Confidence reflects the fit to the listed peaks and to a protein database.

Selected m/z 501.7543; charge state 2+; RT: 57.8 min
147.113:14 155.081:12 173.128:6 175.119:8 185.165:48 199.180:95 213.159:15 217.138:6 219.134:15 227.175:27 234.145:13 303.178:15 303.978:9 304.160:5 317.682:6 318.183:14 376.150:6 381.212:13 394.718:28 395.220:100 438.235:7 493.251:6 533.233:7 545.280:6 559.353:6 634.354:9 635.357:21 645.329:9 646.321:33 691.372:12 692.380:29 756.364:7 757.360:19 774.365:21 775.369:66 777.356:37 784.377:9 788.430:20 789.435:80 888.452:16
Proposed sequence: NLHQSGFSL
Reliability: 75%
Lower-ranked matches: something else, probability 25%
Ions assigned: {"219.134": "y(2)", "493.251": "b(4)", "757.360": "y(7)-H2O", "775.369": "y(7)", "784.377": "b(7)", "888.452": "y(8)"}

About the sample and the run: Organism: Bos taurus. Conditions of this sample: material: hypothalamic arcuate nucleus. Digestion: trypsin. Setup: Q Exactive HF, HCD.